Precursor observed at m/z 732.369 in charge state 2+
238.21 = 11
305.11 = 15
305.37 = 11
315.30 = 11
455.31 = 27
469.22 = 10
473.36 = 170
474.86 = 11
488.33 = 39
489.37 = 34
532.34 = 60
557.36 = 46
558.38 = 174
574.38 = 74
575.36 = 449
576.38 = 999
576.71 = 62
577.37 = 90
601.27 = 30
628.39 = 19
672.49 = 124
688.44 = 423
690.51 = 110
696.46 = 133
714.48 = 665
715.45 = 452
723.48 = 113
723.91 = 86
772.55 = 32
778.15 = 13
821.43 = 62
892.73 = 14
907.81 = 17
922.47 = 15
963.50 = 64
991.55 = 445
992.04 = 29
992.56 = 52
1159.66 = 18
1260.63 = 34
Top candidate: MQRFEEAVPATGK
Confidence: 90%
PTMs: none
Intensity explained: 18%
Cleavages seen: 5 of 12
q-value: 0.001
Precursor neutral mass: 1462.723 Da
Order not fixed by the main ion series: M1-E5, A7-V8, P9-A10, G12-K13
Marked peaks:
y5-H2O+	455.31
y5+	473.36
precursor-H2O++	723.48
y8+	772.55
b6+	821.43
a8+	963.50
b8+	991.55
b10+	1159.66
b11+	1260.63

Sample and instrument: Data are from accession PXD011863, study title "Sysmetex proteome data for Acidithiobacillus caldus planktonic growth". Source organism: Acidithiobacillus caldus. Conditions of this sample: material: planktonic cells. The enzyme used for digestion was trypsin. MS/MS acquired on LTQ Orbitrap Elite. Low-resolution MS/MS; allow 0.5 m/z on fragment masses.